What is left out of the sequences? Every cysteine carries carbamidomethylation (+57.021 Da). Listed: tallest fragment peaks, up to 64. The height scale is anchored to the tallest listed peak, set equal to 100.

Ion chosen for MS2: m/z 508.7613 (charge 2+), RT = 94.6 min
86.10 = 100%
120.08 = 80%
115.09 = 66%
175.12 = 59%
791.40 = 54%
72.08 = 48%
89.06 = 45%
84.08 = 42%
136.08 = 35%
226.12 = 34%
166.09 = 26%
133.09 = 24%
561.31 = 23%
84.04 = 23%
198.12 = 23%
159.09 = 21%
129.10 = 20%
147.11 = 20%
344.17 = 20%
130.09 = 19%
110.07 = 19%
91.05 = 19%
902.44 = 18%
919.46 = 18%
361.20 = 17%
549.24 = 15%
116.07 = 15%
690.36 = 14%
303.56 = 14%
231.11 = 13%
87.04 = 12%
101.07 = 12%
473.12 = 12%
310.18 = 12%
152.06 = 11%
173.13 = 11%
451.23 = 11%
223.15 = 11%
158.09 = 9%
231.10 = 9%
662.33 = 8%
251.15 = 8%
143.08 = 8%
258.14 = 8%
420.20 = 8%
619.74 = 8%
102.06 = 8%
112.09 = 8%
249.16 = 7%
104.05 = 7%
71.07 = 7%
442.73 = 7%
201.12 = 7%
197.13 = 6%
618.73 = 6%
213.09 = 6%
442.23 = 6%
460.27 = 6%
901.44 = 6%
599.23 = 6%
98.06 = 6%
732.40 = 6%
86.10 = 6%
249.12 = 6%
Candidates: {"PQTETVWR": "99%"}
Modified residues: none; Chemical formula: C45H69N13O14; Calculated mass: 1015.5087 Da; Matched intensity: 35%; Cleavages seen: 7 of 7; Measured neutral mass: 1015.508 Da; Stretches of unproven order: none
Labelled peaks: 72.08 [immonium V], 84.04 [immonium E-H2O], 101.07 [immonium Q], 102.06 [immonium E], 112.09 [immonium R-NH3], 158.09 [y1-NH3], 159.09 [immonium W], 175.12 [y1], 198.12 [a2], 226.12 [b2], 344.17 [y2-NH3], 361.20 [y2], 451.23 [y7-H2O++], 460.27 [y3], 561.31 [y4], 690.36 [y5], 791.40 [y6], 902.44 [y7-NH3], 919.46 [y7]

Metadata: In terms of species, the sample is from Staphylococcus aureus. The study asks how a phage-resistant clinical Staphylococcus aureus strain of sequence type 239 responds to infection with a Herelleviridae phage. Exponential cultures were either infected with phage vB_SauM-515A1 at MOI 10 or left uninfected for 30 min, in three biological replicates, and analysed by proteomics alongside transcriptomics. Sample details: strain: SA191REV (sequence type 239); material: cells; medium: LB. Peptides were produced with trypsin as the protease. Measured on Q Exactive HF.